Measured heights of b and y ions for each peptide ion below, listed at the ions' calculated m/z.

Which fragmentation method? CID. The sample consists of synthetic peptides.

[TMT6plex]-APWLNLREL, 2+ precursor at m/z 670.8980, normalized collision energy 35
<peaks>
301.207 = 52 b1+
398.260 = 2 b2+
417.246 = 2 y3+
520.798 = 4 y8++
530.330 = 3 y4+
540.829 = 40 b7++
584.339 = 15 b3+
605.351 = 15 b8++
644.373 = 7 y5+
697.423 = 14 b4+
757.457 = 9 y6+
811.466 = 18 b5+
924.550 = 8 b6+
943.536 = 4 y7+
1040.589 = 100 y8+
</peaks>

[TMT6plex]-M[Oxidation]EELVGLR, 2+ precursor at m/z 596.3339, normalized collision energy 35
<peaks>
175.119 = 16 y1+
288.203 = 6 y2+
343.713 = 3 y6++
345.224 = 10 y3+
377.206 = 20 b1+
444.293 = 13 y4+
506.248 = 31 b2+
557.377 = 100 y5+
635.291 = 39 b3+
686.420 = 59 y6+
748.375 = 25 b4+
815.462 = 39 y7+
847.443 = 44 b5+
904.465 = 35 b6+
1017.549 = 36 b7+
</peaks>

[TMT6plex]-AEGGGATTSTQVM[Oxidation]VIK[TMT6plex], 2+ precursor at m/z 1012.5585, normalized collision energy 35
<peaks>
301.207 = 12 b1+
376.276 = 100 y1+
430.250 = 56 b2+
487.271 = 16 b3+
489.360 = 62 y2+
544.293 = 12 b4+
588.428 = 28 y3+
601.314 = 31 b5+
672.351 = 75 b6+
735.464 = 34 y4+
769.427 = 3 y13++
773.399 = 44 b7+
797.937 = 6 y14++
834.532 = 28 y5+
874.447 = 34 b8+
961.479 = 34 b9+
962.591 = 59 y6+
1062.526 = 28 b10+
1063.638 = 25 y7+
1150.670 = 22 y8+
1190.585 = 53 b11+
1251.718 = 22 y9+
1289.653 = 59 b12+
1352.766 = 25 y10+
1423.803 = 3 y11+
1436.689 = 22 b13+
1480.824 = 9 y12+
1535.757 = 38 b14+
1537.846 = 16 y13+
1594.867 = 34 y14+
1648.841 = 72 b15+
1723.910 = 6 y15+
</peaks>

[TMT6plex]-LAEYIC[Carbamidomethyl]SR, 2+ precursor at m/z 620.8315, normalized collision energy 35
<peaks>
262.151 = 2 y2+
343.254 = 69 b1+
414.189 = 1 y6++
414.291 = 9 b2+
422.182 = 3 y3+
535.266 = 5 y4+
543.334 = 33 b3+
698.329 = 28 y5+
706.397 = 28 b4+
819.481 = 28 b5+
827.372 = 12 y6+
898.409 = 100 y7+
979.512 = 10 b6+
1066.544 = 8 b7+
</peaks>

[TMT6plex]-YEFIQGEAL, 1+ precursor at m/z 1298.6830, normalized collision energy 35
<peaks>
393.234 = 3 b1+
522.276 = 26 b2+
669.345 = 41 b3+
782.429 = 44 b4+
910.487 = 56 b5+
967.509 = 23 b6+
1096.551 = 100 b7+
1167.588 = 72 b8+
</peaks>

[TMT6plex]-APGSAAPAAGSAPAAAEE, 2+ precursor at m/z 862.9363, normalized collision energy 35
<peaks>
301.207 = 6 b1+
348.140 = 2 y3+
419.177 = 2 y4+
455.282 = 1 b3+
542.314 = 2 b4+
587.267 = 77 y6+
613.351 = 12 b5+
658.304 = 21 y7+
684.388 = 76 b6+
745.336 = 4 y8+
802.358 = 22 y9+
852.478 = 6 b8+
873.395 = 6 y10+
923.515 = 34 b9+
980.536 = 7 b10+
1041.485 = 62 y12+
1067.568 = 24 b11+
1112.522 = 11 y13+
1138.605 = 100 b12+
1183.559 = 1 y14+
1306.695 = 5 b14+
1377.732 = 6 b15+
1424.665 = 14 y17+
1448.770 = 5 b16+
</peaks>

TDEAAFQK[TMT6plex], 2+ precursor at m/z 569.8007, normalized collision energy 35
<peaks>
217.082 = 8 b2+
346.124 = 12 b3+
361.724 = 2 y4++
376.276 = 99 y1+
397.242 = 5 y5++
417.162 = 24 b4+
461.763 = 24 y6++
488.199 = 53 b5+
504.334 = 100 y2+
519.277 = 5 y7++
635.267 = 45 b6+
651.403 = 93 y3+
722.440 = 37 y4+
763.326 = 39 b7+
793.477 = 14 y5+
922.520 = 1 y6+
</peaks>

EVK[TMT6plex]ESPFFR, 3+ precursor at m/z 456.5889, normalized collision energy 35
<peaks>
175.119 = 10 y1+
229.118 = 3 b2+
235.132 = 2 y3++
283.658 = 55 y4++
293.692 = 5 b3++
322.187 = 8 y2+
327.174 = 17 y5++
358.213 = 21 b4++
391.695 = 5 y6++
401.729 = 45 b5++
469.256 = 9 y3+
566.309 = 100 y4+
570.324 = 23 y7++
586.376 = 18 b3+
597.324 = 8 b8++
619.858 = 3 y8++
653.341 = 30 y5+
715.419 = 3 b4+
782.383 = 10 y6+
802.451 = 2 b5+
</peaks>

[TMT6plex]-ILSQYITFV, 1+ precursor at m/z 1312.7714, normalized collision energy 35
<peaks>
456.338 = 9 b2+
543.370 = 7 b3+
671.429 = 27 b4+
770.408 = 1 y6+
834.492 = 73 b5+
857.440 = 1 y7+
947.576 = 100 b6+
970.524 = 2 y8+
1048.624 = 79 b7+
1195.692 = 64 b8+
</peaks>

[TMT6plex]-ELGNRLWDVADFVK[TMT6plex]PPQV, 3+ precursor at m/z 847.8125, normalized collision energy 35
<peaks>
343.198 = 12 y3+
359.213 = 4 b1+
400.235 = 4 b5++
440.250 = 45 y4+
456.777 = 3 b6++
472.297 = 2 b2+
522.326 = 1 y7++
529.318 = 2 b3+
549.817 = 5 b7++
579.840 = 1 y8++
607.330 = 80 b8++
615.358 = 3 y9++
643.361 = 3 b4+
656.864 = 13 b9++
692.383 = 12 b10++
722.406 = 3 y11++
749.896 = 100 b11++
797.508 = 25 y5+
799.462 = 13 b5+
815.446 = 45 y12++
823.430 = 17 b12++
871.988 = 2 y13++
872.965 = 17 b13++
896.577 = 9 y6+
912.546 = 2 b6+
950.038 = 1 y14++
1035.570 = 4 y16++
1043.645 = 44 y7+
1051.594 = 57 b14++
1092.112 = 5 y17++
1098.626 = 2 b7+
1100.120 = 1 b15++
1148.646 = 2 b16++
1158.672 = 5 y8+
1213.653 = 6 b8+
1229.709 = 4 y9+
1312.721 = 1 b9+
1328.778 = 16 y10+
1498.785 = 6 b11+
1744.922 = 2 b13+
</peaks>

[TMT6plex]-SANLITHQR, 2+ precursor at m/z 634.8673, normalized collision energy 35
<peaks>
303.178 = 11 y2+
317.202 = 27 b1+
384.230 = 2 y6++
388.239 = 23 b2+
440.236 = 22 y3+
441.251 = 7 y7++
476.770 = 2 y8++
483.782 = 27 b7++
502.282 = 52 b3+
541.284 = 52 y4+
547.811 = 97 b8++
615.366 = 84 b4+
654.368 = 37 y5+
728.450 = 100 b5+
767.452 = 30 y6+
829.498 = 82 b6+
881.495 = 42 y7+
952.532 = 47 y8+
966.557 = 38 b7+
1094.616 = 46 b8+
</peaks>

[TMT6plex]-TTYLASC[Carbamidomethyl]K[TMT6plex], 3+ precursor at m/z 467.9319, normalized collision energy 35
<peaks>
268.657 = 6 y2++
312.173 = 17 y3++
331.218 = 3 b1+
347.691 = 8 y4++
376.276 = 41 y1+
404.233 = 7 y5++
432.266 = 5 b2+
485.765 = 1 y6++
536.306 = 32 y2+
595.329 = 21 b3+
623.338 = 100 y3+
694.376 = 20 y4+
708.413 = 8 b4+
779.450 = 8 b5+
807.460 = 1 y5+
</peaks>

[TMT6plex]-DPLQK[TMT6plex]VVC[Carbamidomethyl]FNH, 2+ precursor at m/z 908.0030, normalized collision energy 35
<peaks>
345.197 = 25 b1+
417.188 = 2 y3+
442.250 = 2 b2+
520.829 = 3 b5++
555.334 = 3 b3+
566.810 = 2 y7++
570.363 = 6 b6++
577.219 = 8 y4+
619.897 = 14 b7++
630.840 = 3 y8++
676.287 = 6 y5+
683.393 = 5 b4+
687.382 = 5 y9++
699.913 = 10 b8++
735.908 = 26 y10++
773.447 = 15 b9++
775.356 = 8 y6+
830.468 = 100 b10++
1040.651 = 8 b5+
1132.614 = 4 y7+
1139.719 = 12 b6+
1238.787 = 15 b7+
1260.672 = 3 y8+
1398.818 = 3 b8+
1470.809 = 22 y10+
1545.886 = 3 b9+
1659.929 = 10 b10+
</peaks>

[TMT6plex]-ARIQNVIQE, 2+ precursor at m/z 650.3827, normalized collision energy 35
<peaks>
276.119 = 3 y2+
349.729 = 1 b4++
389.203 = 2 y3+
406.751 = 6 b5++
456.285 = 25 b6++
457.308 = 3 b2+
500.283 = 1 y8++
512.827 = 42 b7++
570.393 = 4 b3+
576.856 = 100 b8++
602.314 = 5 y5+
698.451 = 3 b4+
812.494 = 4 b5+
843.457 = 1 y7+
911.562 = 12 b6+
999.558 = 1 y8+
1024.646 = 26 b7+
1152.705 = 2 b8+
</peaks>